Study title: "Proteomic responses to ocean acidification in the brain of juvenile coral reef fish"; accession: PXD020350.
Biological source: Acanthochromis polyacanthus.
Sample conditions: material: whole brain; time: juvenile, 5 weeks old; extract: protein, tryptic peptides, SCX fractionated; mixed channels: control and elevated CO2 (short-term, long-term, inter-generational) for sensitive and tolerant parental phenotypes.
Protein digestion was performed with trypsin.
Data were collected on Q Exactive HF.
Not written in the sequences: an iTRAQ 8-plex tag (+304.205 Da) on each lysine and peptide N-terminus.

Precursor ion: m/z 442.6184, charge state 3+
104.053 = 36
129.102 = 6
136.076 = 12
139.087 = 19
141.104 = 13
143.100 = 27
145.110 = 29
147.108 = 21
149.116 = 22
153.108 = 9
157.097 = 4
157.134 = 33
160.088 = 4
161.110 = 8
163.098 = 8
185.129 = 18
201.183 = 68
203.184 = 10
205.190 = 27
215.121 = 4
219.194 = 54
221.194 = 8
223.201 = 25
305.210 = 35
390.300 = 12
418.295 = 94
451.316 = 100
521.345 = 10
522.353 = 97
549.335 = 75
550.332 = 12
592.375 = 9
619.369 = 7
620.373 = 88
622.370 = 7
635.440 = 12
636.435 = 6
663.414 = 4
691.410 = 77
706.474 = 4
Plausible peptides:
* IMAALAK - strong
* IMAAIAK - very weak
The sequence fits with Ile and with Leu.
PTMs: only the fixed ones; Calculated monoisotopic mass: 1324.8362 Da; Precursor error: -2.1 ppm; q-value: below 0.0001
Annotated peaks, assuming the first: 451.32 y1, 522.35 y2, 635.44 y3, 706.47 y4, 418.30 b1, 549.34 b2, 620.37 b3, 691.41 b4, 390.30 a1, 521.35 a2, 592.38 a3, 663.41 a4, 157.13 AL-CO internal, 185.13 AL internal, 104.05 imm(M), 305.21 tag ion